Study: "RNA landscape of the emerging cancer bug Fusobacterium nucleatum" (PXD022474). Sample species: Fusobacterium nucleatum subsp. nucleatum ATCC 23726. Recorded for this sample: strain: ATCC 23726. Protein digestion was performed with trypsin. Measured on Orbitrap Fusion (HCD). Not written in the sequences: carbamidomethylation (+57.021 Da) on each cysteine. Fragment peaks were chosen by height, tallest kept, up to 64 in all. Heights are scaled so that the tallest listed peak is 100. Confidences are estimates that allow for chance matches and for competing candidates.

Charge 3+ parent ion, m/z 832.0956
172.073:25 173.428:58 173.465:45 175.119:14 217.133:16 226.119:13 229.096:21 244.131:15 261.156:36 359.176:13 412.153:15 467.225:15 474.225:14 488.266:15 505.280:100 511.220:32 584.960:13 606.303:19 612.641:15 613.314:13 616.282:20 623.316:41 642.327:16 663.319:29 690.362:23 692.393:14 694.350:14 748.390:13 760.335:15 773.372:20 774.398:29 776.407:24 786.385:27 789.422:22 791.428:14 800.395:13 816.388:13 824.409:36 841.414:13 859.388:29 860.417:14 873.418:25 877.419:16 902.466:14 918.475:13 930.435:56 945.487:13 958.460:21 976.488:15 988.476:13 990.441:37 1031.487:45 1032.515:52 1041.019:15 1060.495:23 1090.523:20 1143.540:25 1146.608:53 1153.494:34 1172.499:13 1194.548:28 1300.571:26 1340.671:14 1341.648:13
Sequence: none found